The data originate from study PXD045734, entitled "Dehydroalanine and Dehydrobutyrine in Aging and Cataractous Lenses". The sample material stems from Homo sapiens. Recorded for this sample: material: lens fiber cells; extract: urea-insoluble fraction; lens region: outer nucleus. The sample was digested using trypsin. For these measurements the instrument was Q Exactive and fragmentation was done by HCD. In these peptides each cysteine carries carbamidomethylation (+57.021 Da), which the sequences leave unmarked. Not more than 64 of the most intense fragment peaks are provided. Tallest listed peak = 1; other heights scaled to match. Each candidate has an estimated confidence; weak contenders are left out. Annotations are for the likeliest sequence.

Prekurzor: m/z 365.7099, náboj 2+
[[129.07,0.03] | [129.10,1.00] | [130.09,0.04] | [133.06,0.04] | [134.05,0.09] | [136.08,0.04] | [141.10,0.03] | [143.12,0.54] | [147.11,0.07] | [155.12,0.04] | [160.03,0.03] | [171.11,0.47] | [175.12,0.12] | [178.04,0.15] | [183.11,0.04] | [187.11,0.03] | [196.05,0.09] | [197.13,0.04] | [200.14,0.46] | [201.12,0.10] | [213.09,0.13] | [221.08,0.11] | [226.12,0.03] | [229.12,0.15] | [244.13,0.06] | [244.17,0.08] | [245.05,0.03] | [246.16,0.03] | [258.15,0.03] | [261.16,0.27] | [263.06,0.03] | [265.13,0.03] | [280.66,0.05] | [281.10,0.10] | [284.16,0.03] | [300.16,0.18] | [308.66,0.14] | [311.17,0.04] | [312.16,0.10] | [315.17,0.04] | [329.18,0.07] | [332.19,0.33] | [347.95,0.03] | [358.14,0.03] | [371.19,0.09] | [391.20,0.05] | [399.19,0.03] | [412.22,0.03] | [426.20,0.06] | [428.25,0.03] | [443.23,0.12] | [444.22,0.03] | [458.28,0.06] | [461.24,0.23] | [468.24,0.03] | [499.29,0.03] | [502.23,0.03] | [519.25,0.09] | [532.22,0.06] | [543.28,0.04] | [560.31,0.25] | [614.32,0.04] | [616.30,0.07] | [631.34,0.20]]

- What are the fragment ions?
  133.06 (y1 +N), 261.16 (y2 +K), 332.19 (y3 +A), 461.24 (y4 +E), 560.31 (y5 +V), 280.66 (y5++), 631.34 (y6 +A), 171.11 (b2 +VA), 244.13 (y2-NH3), 315.17 (y3-NH3), 443.23 (y4-H2O), 543.28 (y5-NH3), 143.12 (a2), 300.16 (AVE internal), 311.17 (EAK-H2O internal), 329.18 (EAK internal), 371.19 (AVEA internal), 428.25 (VEAK internal)

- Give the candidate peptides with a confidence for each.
  VAVEAKN
Assignment confidence: 99%